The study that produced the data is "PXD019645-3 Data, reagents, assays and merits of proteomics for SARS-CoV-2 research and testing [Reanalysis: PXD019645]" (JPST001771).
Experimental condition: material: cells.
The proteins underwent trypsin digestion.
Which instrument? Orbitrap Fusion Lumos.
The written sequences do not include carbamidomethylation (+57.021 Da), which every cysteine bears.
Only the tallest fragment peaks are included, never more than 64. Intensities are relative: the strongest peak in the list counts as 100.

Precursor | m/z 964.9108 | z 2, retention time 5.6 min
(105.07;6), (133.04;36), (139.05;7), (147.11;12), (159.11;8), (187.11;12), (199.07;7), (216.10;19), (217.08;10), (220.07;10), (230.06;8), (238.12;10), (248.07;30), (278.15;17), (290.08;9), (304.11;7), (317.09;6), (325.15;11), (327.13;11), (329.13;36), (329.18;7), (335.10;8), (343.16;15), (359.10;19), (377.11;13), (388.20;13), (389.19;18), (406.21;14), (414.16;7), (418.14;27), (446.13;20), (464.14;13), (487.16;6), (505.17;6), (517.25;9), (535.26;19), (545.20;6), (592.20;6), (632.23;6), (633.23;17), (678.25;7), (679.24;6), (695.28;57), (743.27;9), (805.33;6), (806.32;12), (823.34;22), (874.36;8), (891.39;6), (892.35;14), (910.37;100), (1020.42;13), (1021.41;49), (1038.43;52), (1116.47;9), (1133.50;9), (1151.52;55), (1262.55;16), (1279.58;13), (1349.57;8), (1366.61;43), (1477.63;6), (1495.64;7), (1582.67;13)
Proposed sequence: VSCSESQLQSQCEQMK - 99%
Modified residues: only the fixed ones; Chemical formula: C74H125N23O31S3; Precursor error: -0.2 ppm; Intensity explained: 86%; Bond coverage: 14 of 15; Measured neutral mass: 1927.807 Da; Order not fixed by the main ion series: V1-S2
Fragment annotation:
133.04 → Imm-C(cam)
147.11 → y1
159.11 → a2
187.11 → b2
199.07 → internal-SE-H2O
216.10 → internal-SQ
217.08 → internal-SE
220.07 → internal-SC-CO
230.06 → internal-SC-H2O
248.07 → internal-SC
278.15 → y2
290.08 → internal-CE
304.11 → internal-SES
317.09 → internal-SCS-H2O
329.13 → b3-H2O
329.18 → internal-SQL
335.10 → internal-SCS
359.10 → internal-CSE-H2O
377.11 → internal-CSE
388.20 → y3-H2O
389.19 → y3-NH3
406.21 → y3
418.14 → internal-QCE
464.14 → internal-SCSE
505.17 → internal-SQCE
517.25 → y4-H2O
535.26 → y4
545.20 → b5-H2O
632.23 → b6-H2O
678.25 → y5-NH3
695.28 → y5
805.33 → y6-H2O
806.32 → y6-NH3
823.34 → y6
874.36 → b8-NH3
891.39 → b8
910.37 → y7
1020.42 → y8-H2O
1021.41 → y8-NH3
1038.43 → y8
1133.50 → y9-H2O
1151.52 → y9
1262.55 → y10-NH3
1279.58 → y10
1349.57 → y11-NH3
1366.61 → y11
1477.63 → y12-H2O
1495.64 → y12
1582.67 → y13